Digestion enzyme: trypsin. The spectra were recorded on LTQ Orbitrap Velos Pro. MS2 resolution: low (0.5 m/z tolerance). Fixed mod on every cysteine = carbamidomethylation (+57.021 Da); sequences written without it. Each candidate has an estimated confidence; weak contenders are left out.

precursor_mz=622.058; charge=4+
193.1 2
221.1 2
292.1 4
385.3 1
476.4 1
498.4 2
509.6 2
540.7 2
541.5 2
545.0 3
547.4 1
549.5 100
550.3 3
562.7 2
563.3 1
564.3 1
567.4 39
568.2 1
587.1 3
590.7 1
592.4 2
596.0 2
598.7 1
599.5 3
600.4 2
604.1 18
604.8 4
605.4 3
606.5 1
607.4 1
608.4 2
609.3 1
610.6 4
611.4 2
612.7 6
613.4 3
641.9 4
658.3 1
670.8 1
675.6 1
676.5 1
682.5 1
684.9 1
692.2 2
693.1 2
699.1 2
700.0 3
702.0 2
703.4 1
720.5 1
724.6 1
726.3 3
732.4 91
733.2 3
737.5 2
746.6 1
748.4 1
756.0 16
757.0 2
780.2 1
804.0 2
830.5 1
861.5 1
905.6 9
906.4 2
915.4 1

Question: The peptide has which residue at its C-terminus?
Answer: R = arginine.

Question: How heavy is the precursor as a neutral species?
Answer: (m/z − 1.00728) × 4 = 2484.203 Da.

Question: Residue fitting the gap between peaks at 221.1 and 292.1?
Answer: Gap: 71.0 | Match: alanine (A) | Residue mass: 71.0

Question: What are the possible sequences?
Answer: GYAPSSIPADGSYHVGALMHDALR
Confidence: 0.99

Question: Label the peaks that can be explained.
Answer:
193.1  a2
221.1  b2
292.1  b3
604.1  y17^3+
610.6  y11^2+
641.9  y18^3+
692.2  y12^2+
732.4  y21^3+
756.0  y22^3+
905.6  y17^2+

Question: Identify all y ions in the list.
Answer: y11, y12, y17, y18, y21 and y22.

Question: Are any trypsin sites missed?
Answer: None present.